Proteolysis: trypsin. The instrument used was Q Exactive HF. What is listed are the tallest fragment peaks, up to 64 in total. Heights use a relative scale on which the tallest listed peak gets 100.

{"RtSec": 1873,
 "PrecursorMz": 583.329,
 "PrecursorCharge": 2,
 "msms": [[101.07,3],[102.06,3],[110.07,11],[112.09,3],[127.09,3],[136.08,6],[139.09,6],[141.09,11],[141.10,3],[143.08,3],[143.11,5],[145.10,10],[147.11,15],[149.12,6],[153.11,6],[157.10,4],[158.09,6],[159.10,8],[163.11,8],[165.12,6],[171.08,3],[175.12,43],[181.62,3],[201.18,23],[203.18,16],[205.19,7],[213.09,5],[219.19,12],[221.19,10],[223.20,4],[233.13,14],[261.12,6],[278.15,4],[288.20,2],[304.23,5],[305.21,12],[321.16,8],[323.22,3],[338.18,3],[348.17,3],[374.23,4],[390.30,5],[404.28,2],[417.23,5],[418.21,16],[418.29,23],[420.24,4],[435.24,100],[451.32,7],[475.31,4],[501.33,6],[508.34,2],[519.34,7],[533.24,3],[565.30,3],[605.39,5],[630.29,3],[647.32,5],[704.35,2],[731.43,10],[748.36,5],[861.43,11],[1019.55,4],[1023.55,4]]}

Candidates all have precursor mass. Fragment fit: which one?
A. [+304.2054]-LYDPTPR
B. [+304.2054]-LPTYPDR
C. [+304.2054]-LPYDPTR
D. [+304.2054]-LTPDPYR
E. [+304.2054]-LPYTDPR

D ([+304.2054]-LTPDPYR).

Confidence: strong, 90%
Ion assignments: y1 175.12 | y2 338.18 | y3 435.24 | y5 647.32 | y6 748.36 | b1 418.29 | b2 519.34 | b4 731.43 | y1-NH3 158.09 | y2-NH3 321.16 | y3-H2O 417.23 | y3-NH3 418.21 | y4-NH3 533.24 | y5-NH3 630.29 | b2-H2O 501.33 | a1 390.30 | int. PD 213.09 | int. PY-CO 233.13 | int. PY 261.12 | immonium R-NH3 112.09 | immonium Y 136.08